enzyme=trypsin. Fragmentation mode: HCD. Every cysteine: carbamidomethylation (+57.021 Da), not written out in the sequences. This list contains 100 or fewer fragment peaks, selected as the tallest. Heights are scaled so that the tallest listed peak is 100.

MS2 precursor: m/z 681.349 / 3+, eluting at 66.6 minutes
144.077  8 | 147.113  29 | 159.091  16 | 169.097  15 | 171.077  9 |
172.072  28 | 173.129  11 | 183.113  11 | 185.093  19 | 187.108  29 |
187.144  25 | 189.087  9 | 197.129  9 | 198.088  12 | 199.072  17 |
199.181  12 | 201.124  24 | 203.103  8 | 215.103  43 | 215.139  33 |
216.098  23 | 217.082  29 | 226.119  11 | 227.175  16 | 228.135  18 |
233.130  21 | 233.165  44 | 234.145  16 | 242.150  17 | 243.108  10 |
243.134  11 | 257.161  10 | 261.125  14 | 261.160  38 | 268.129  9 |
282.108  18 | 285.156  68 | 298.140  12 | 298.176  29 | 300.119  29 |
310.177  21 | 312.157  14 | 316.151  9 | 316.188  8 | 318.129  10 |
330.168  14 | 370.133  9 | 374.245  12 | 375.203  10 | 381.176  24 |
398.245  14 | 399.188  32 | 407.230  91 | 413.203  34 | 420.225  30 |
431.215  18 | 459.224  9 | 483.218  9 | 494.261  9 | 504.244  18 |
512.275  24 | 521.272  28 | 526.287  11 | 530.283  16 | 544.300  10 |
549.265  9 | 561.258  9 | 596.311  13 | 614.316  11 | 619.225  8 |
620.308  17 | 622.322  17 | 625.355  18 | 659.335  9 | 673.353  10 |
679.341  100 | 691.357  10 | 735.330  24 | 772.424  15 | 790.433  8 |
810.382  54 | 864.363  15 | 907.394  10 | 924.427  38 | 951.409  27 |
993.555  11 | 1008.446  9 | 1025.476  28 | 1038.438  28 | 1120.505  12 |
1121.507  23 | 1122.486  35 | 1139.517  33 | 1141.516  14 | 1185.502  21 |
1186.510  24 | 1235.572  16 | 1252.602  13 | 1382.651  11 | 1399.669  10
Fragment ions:
- 679.34: y6
- 407.23: y3
- 810.38: y7
- 215.10: b2
- 924.43: y8
- 1122.49: y10-NH3
- 1139.52: y10
- 399.19: b4-H2O
- 300.12: DTT-H2O internal
- 187.11: a2
- 147.11: y1
- 298.18: TTI-H2O internal
- 1025.48: y9
- 521.27: y4
- 512.28: b5-H2O
- 1121.51: y10-H2O
- 310.18: y2
- 431.22: DTTI internal
- 504.24: y4-NH3
- 625.36: b6-H2O
- 622.32: y5
- 530.28: b5
- 1235.57: y11-NH3
- 772.42: b7-H2O
- 1252.60: y11
- 374.25: ILF internal
- 298.14: b3-H2O
- 1382.65: y12-NH3
- 907.39: y8-NH3
- 1399.67: y12
- 318.13: DTT internal
- 375.20: FLN internal
- 561.26: y10-H2O++
- 316.15: b3
- 1008.45: y9-NH3
- 316.19: TTI internal
- 790.43: b7
Peptide call: VDTTILFLNTNMGTNPYK, probability 0.99
Modified residues: none
Calculated monoisotopic mass: 2041.0190 Da
Share of listed intensity explained: 46%
Bond coverage: 15 of 17
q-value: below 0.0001
Precursor neutral mass: 2041.025 Da
Stretches of unproven order: V1-D2, T4-I5
Probable second peptide in the scan: NGLISEIQFSSEDAEWSK (3+), giving b2 172.07, y2 234.15, b3 285.16, y3 420.23, y4 549.27, b6 614.32, y5 620.31, y6 735.33, y8 951.41, y9 1038.44, y10 1185.50